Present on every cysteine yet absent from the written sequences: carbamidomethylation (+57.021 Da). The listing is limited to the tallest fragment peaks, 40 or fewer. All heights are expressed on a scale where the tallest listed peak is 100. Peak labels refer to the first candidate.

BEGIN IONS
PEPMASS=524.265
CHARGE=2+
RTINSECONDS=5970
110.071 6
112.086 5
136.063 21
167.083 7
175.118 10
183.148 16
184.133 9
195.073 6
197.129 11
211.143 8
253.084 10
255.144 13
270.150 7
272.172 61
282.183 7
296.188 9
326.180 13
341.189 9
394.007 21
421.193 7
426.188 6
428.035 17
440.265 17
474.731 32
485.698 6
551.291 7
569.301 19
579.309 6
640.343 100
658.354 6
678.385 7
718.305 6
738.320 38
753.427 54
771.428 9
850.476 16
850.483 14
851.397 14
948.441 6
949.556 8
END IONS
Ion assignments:
175.118	y1
272.172	y2
738.320	y6
851.397	y7
948.441	y8
474.731	y8^2
197.129	b2
255.144	y2-NH3
341.189	y3-H3PO4
440.265	y4-H3PO4
569.301	y5-H3PO4
640.343	y6-H3PO4
753.427	y7-H3PO4
850.476	y8-H3PO4
678.385	b7-H3PO4
183.148	internal-PI-CO
211.143	internal-PI
282.183	internal-PIA
112.086	R-NH3 immonium
Suggested sequence: VPIAEVS[+79.9663]PR
Confidence: 99%
Lower-ranked matches: -
PTMs: phosphorylation on S7; Molecular formula: C43H75N12O16P; Calculated mass: 1046.5162 Da; Cleavages seen: 5 of 8

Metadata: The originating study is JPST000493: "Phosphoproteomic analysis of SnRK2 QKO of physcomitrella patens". Sample conditions: organism: Physcomitrella patens. Digestion enzyme: trypsin. MS/MS acquired on TripleTOF 5600.